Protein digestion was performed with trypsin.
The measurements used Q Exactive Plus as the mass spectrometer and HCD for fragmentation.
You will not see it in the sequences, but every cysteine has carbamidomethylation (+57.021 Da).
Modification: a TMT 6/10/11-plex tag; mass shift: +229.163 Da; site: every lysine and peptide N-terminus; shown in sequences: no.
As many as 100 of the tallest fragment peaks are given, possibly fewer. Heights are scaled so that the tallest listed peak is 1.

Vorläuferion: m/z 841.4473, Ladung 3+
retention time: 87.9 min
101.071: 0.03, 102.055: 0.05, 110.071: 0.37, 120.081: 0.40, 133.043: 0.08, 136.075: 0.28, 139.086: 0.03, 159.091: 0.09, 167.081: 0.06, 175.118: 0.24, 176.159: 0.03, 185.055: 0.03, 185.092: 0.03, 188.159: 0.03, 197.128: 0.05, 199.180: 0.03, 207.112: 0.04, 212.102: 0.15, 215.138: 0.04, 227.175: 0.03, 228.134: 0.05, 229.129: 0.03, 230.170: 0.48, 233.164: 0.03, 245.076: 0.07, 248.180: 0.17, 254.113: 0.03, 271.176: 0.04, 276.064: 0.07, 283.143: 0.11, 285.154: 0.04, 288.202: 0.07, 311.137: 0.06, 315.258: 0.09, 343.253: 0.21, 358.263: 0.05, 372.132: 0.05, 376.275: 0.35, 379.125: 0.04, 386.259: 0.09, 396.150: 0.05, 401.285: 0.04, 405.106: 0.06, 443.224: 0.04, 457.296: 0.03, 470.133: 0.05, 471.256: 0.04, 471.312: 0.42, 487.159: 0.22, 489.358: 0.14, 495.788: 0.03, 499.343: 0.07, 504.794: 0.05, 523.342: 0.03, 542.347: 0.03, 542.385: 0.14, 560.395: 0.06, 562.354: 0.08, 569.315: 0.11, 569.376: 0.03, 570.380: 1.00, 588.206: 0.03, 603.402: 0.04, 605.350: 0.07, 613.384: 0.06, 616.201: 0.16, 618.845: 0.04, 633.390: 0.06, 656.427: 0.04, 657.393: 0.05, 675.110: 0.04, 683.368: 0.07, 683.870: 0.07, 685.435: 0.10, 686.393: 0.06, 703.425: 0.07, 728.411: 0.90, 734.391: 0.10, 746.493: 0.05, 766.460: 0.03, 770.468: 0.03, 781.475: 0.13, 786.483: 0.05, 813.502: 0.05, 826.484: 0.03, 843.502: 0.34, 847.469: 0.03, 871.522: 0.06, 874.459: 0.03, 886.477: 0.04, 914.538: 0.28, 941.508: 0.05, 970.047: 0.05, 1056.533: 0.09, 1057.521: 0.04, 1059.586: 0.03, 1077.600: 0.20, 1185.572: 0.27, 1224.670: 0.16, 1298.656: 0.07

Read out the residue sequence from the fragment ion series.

A precursor at m/z 841.4473 with charge 3+ means a neutral mass of 2521.320 Da.

Series: y; read from: C-terminus; start: water plus a proton (19.018):
y1 175.118: +156.100 = R
y2 288.202: +113.084 = L/I
y3 401.285: +113.083 = L/I
y? 685.435: +284.150 = a gap consistent with Q + R
y? 786.483: +101.048 = T
y? 843.502: +57.019 = G
y? 914.538: +71.036 = A
y? 1077.600: +163.062 = Y
y? 1224.670: +147.070 = F
Gap between the last y ion and the whole peptide (MH+): 1297.66 = a stretch of undetermined residues

b ions, from the N-terminus, starting at a proton (1.007):
b1 343.253: +342.246 = L/I with the terminal +229.16
b2 471.312: +128.059 = Q
b3 570.380: +99.068 = V
b5 781.475: +211.095 = a gap consistent with N + P
b6 941.508: +160.033 = C(+57.02)
b7 1056.533: +115.025 = D
b8 1185.572: +129.039 = E
b9 1298.656: +113.084 = L/I

So far the sequence reads LQV<211.095>CDELFYAGT<284.150>LLR, with masses in place of the unread parts. L is written for L/I.

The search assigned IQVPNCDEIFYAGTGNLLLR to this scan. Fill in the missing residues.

The gap of 211.095 is PN, calculated 211.096.
The gap of 284.150 is GNL, calculated 284.148.
Its calculated mass is 2521.320 Da, and the precursor gives 2521.320.

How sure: high
Fragment ions: 101.071 (imm Q) | 102.055 (imm E) | 120.081 (imm F) | 133.043 (imm C(cam)) | 136.075 (imm Y) | 175.118 (y1) | 197.128 (internal-VP) | 199.180 (internal-LL-CO) | 212.102 (internal-PN) | 227.175 (internal-LL) | 228.134 (internal-QV) | 230.170 (cleaved tag) | 245.076 (internal-DE) | 271.176 (y2-NH3) | 276.064 (internal-CD) | 283.143 (internal-FY-CO) | 285.154 (internal-GNL) | 288.202 (y2) | 311.137 (internal-FY) | 315.258 (a1) | 343.253 (b1) | 372.132 (internal-PNC) | 401.285 (y3) | 405.106 (internal-CDE) | 471.312 (b2) | 487.159 (internal-PNCD) | 542.385 (a3) | 570.380 (b3) | 616.201 (internal-PNCDE) | 685.435 (y6) | 781.475 (b5) | 786.483 (y7) | 843.502 (y8) | 914.538 (y9) | 941.508 (b6) | 1056.533 (b7) | 1059.586 (y10-H2O) | 1077.600 (y10) | 1185.572 (b8) | 1224.670 (y11) | 1298.656 (b9)